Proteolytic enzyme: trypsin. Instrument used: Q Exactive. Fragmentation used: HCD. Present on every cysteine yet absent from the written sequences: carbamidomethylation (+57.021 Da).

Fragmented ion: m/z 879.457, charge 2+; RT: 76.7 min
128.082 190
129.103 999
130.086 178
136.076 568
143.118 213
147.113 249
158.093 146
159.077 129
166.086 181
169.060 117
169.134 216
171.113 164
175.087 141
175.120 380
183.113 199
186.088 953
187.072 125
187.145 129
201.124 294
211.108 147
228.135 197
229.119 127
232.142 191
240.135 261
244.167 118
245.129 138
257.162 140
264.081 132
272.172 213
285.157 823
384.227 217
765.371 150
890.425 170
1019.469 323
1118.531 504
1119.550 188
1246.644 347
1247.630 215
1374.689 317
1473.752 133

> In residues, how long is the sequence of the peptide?
Length: 16 residues.

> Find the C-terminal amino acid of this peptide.
R, arginine.

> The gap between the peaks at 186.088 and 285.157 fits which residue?
Gap of 99.069 observed, consistent with residue mass 99.068 for valine (V).

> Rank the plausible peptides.
ANVVQKVEAELSEEGR - high, 99%

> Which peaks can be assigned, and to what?
a2 = 158.093, EG-CO internal = 159.077, b2-NH3 = 169.060, y1 = 175.120, LS-H2O internal = 183.113, b2 = 186.088, EG internal = 187.072, LS internal = 201.124, VE-H2O internal = 211.108, VQ internal = 228.135, VE internal = 229.119, y2 = 232.142, a3 = 257.162, b3 = 285.157, b4 = 384.227, y8 = 890.425, y9 = 1019.469, y10 = 1118.531, y11 = 1246.644, y12 = 1374.689, y13 = 1473.752

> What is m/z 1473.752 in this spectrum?
m/z 1473.752 = y13; the last 13 residues (VQKVEAELSEEGR), charge 1+.

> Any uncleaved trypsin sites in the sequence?
1: after K6.

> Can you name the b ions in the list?
b2, b3 and b4.

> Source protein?
Strongly similar to cd1 nitrite reductase NirS (nirS, Q1Q4F5, Kuenenia stuttgartiensis), residues 53 to 68.